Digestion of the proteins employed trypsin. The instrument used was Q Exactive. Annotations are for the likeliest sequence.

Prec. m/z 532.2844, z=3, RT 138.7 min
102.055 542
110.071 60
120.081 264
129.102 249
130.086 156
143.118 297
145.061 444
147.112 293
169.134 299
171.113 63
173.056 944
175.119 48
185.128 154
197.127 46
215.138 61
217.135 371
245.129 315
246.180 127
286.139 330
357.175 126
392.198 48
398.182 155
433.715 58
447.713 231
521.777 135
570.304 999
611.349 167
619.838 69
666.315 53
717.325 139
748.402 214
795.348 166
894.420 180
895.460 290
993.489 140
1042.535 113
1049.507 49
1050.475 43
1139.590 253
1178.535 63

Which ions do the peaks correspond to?
147.112 is y1 +K, 246.180 is y2 +V, 611.349 is y5 +HEV, 748.402 is y6 +H, 1042.535 is y8 +FF, 521.777 is y8^2, 1139.590 is y9 +P, 570.304 is y9^2, 619.838 is y10^2 +V, 173.056 is b1 +(+43.01)-E, 286.139 is b2 +L, 357.175 is b3 +A, 129.102 is y1-H2O, 130.086 is y1-NH3, 145.061 is a1, 143.118 is internal AV-CO, 169.134 is internal VP-CO, 171.113 is internal AV, 185.128 is internal LA, 197.127 is internal VP, 245.129 is internal PF, 392.198 is internal PFF, 666.315 is internal PFFHH, 102.055 is immonium E, 110.071 is immonium H, 120.081 is immonium F

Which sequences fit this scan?
(+43.01)-ELAVPFFHHEVVK (very likely)

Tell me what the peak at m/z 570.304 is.
The signal at m/z 570.304 corresponds to y9^2, namely the last 9 residues (PFFHHEVVK), charge 2+.

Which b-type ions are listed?
b1, b2 and b3.